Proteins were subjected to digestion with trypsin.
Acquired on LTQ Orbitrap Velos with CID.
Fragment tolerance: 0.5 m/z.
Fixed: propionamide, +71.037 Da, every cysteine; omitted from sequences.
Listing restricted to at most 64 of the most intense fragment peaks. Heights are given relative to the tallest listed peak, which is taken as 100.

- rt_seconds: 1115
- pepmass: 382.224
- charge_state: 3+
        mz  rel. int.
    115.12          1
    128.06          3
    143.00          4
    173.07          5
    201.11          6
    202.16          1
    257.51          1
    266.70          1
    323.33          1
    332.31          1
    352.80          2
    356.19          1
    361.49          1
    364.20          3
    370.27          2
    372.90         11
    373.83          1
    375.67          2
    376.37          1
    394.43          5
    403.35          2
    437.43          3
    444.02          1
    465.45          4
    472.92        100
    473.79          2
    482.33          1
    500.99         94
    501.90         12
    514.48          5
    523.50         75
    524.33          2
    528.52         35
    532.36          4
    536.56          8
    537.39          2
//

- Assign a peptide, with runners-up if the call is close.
  VTAEVIEAGKK (0.99)

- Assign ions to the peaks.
  y5 532.36, y7^2+ 372.90, y8^2+ 437.43, y9^2+ 472.92, y10^2+ 523.50, b2 201.11, a2 173.07

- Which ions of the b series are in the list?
  b2.

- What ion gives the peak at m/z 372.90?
  m/z 372.90 is labelled y7^2+, which refers to the last 7 residues (VIEAGKK), charge 2+.

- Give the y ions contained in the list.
  y5, y7, y8, y9 and y10.

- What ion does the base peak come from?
  The ion at m/z 472.92 is y9^2+, corresponding to the last 9 residues (AEVIEAGKK), charge 2+.